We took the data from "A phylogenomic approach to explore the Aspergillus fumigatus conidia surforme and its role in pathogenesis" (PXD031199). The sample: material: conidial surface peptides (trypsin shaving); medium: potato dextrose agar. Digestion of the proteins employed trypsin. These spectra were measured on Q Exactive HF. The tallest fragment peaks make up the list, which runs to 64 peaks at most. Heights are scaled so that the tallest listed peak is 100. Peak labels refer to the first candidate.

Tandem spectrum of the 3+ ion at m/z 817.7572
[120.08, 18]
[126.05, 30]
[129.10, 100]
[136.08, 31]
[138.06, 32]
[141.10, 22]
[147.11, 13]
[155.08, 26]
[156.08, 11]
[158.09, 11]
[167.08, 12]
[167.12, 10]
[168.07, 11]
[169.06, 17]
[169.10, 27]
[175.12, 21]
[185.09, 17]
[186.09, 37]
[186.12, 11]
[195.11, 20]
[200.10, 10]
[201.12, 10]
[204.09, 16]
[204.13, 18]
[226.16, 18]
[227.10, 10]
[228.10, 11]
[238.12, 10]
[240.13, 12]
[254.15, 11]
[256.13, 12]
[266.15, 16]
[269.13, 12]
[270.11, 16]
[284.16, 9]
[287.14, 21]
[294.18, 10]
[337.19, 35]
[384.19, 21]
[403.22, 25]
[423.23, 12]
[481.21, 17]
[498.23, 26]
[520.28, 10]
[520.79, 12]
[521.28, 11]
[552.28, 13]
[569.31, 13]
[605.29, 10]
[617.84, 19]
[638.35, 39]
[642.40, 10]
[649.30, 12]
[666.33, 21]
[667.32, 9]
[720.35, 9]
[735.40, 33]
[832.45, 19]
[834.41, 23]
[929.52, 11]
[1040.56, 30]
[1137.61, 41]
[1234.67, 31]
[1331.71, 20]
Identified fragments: y4 403.22 | y10 1040.56 | y10++ 520.79 | y11 +P 1137.61 | y11++ 569.31 | y12 +P 1234.67 | y12++ 617.84 | y13 +P 1331.71 | b2 +NA 186.09 | b3 +T 287.14 | b4 +P 384.19 | b6 +AP 552.28 | y2-H2O 201.12 | b2-NH3 169.06 | b3-H2O 269.13 | b3-NH3 270.11 | a2 158.09 | int APS-H2O 238.12 | int APA 240.13 | int APS 256.13 | int PAP 266.15 | int PSV 284.16 | int PPV 294.18 | int PAPA 337.19 | int PPVE 423.23 | int PSAQN 498.23 | int PPPVE 520.28 | int PPVESK 638.35
Call: NATPAPAPSAQNPPPPPVESKPSVT - 90%
Modified residues: none
Elemental formula: C108H171N29O36
Monoisotopic mass: 2450.2442 Da
Explained intensity: 44%
Bond coverage: 9 of 24
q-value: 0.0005
Termini: one end was not made by the enzyme
Stretches of unproven order: N1-A2, A5-P6, A7-N12, P16-K21, P22-T25